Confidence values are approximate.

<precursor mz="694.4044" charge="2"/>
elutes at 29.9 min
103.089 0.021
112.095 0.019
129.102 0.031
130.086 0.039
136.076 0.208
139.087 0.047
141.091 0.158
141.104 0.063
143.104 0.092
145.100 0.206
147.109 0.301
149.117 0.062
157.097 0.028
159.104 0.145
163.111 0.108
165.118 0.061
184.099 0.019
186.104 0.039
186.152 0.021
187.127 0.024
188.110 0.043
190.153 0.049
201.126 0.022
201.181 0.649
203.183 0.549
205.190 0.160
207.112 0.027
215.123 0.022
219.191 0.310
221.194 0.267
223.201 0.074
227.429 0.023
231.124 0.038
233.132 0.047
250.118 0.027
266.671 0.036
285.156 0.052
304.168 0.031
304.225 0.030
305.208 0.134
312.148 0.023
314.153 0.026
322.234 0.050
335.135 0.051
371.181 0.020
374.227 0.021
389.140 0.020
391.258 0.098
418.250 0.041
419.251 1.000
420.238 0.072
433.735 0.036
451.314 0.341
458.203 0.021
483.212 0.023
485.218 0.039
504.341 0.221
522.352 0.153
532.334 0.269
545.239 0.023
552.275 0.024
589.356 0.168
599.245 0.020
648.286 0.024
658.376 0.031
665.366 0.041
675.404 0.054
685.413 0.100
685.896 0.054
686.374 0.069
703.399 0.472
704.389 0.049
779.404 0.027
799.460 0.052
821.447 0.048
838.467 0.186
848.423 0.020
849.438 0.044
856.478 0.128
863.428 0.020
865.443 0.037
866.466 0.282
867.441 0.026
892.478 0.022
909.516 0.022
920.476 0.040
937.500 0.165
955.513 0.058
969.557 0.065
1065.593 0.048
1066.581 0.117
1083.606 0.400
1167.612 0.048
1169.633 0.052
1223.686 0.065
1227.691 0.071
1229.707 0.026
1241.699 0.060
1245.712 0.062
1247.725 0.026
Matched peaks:
- 451.314: y1 +K[iTRAQ8plex]
- 522.352: y2 +A
- 685.413: y3 +Y
- 799.460: y4 +N
- 856.478: y5 +G
- 969.557: y6 +L
- 419.251: b1 +[iTRAQ8plex]-N
- 532.334: b2 +L
- 589.356: b3 +G
- 703.399: b4 +N
- 866.466: b5 +Y
- 937.500: b6 +A
- 686.374: b4-NH3
- 849.438: b5-NH3
- 920.476: b6-NH3
- 391.258: a1
- 504.341: a2
- 675.404: a4
- 838.467: a5
- 685.896: prec-NH3 2+
- 285.156: internal LGN
- 335.135: internal GNY
- 136.076: Imm-Y
- 305.208: whole tag
Sequence: [iTRAQ8plex]-NLGNYAK[iTRAQ8plex] [firm]
Modifications: an iTRAQ 8-plex tag on the N-terminus and an iTRAQ 8-plex tag on K7
Elemental formula: C48[13C]14H102N16[15N]2O17
Share of listed intensity explained: 43%
Bonds covered: 6 of 6

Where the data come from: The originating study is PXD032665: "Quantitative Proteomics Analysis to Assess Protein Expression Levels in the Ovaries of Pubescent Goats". The sample was taken from Capra hircus. The sample: strain: Anhui white goat; material: ovary; itraq mix: prepubertal and pubertal ovaries. Peptides were produced with trypsin as the protease. Tandem mass spectra were obtained on Q Exactive HF.